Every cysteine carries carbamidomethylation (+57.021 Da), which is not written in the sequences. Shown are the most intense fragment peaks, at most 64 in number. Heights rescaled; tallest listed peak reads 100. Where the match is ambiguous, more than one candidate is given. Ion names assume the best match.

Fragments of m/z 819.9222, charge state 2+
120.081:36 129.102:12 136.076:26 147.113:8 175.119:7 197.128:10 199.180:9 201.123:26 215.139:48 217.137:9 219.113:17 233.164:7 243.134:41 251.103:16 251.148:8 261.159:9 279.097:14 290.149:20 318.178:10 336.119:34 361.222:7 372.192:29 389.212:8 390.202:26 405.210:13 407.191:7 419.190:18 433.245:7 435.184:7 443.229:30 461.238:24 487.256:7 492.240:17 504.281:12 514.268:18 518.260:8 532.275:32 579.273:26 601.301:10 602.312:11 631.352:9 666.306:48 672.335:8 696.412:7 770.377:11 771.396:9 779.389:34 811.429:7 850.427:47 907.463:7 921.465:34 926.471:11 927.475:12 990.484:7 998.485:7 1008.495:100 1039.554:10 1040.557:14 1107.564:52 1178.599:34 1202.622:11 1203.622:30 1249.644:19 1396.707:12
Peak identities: immonium F (120.081), y1-H2O (129.102), y1 (147.113), internal LS (201.123), a2 (215.139), internal FA (219.113), internal IF-CO (233.164), b2 (243.134), internal IF (261.159), internal FAA (290.149), y3 (318.178), b3-H2O (372.192), b3 (390.202), y4 (405.210), a4 (433.245), b4-H2O (443.229), b4 (461.238), y5 (492.240), a5 (504.281), b5-H2O (514.268), b5 (532.275), y6 (579.273), y7 (666.306), b8-H2O (771.396), y8 (779.389), y9 (850.427), y10 (921.465), y11-H2O (990.484), y11 (1008.495), y12 (1107.564), y13 (1178.599), y14 (1249.644), y15 (1396.707)
Proposed sequence: EIFAAVSAALSSSSNGK - high
Modified residues: none; Formula: C70H115N19O26; Mass error: +2.3 ppm; Share of listed intensity explained: 71%; Backbone bonds with an ion: 14 of 16; Organism: Psylliodes chrysocephalus; Precursor neutral mass: 1637.830 Da

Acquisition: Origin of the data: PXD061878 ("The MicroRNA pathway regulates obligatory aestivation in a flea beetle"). The sample material stems from Psylliodes chrysocephalus. Experimental condition: material: whole body, adult females (pool of 4). enzyme=trypsin. Note that the data were acquired on Q Exactive with HCD fragmentation.